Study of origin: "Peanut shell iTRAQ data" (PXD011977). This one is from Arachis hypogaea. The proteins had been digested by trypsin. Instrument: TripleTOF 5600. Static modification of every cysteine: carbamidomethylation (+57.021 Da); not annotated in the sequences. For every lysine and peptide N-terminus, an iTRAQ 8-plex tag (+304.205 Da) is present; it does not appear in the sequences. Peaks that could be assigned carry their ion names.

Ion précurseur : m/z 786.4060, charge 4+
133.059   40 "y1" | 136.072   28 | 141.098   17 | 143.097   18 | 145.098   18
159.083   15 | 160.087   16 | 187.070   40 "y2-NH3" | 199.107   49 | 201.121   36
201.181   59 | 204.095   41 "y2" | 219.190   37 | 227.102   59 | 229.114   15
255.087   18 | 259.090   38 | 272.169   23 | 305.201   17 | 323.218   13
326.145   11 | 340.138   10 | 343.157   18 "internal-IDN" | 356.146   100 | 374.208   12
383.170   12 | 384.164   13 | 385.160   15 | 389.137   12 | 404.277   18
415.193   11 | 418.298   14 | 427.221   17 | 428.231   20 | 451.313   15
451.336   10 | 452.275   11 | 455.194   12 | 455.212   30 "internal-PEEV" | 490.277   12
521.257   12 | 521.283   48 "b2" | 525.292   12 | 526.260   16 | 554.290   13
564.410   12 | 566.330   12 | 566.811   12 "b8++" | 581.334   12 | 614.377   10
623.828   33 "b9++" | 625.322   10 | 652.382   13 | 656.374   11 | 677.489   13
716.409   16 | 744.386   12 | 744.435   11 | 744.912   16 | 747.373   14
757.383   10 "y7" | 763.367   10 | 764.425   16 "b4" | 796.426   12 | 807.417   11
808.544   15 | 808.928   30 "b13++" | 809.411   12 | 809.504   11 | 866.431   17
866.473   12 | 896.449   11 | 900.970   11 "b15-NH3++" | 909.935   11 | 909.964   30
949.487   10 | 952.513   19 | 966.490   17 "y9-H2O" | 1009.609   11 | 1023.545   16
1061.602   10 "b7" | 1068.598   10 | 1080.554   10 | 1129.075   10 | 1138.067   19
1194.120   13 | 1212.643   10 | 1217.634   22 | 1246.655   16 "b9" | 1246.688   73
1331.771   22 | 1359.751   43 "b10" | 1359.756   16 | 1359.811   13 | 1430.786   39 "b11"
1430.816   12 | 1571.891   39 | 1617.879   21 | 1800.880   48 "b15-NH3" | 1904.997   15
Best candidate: TDSRPSIANLAGENSIIDNLPEEVVAN, 0.90
Modifications: only the fixed ones
Calculated mass: 3141.6097 Da
Mass error: -4.7 ppm
Intensity explained: 25%
Cleavages seen: 11 of 26
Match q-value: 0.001
Specificity: one end was not made by the enzyme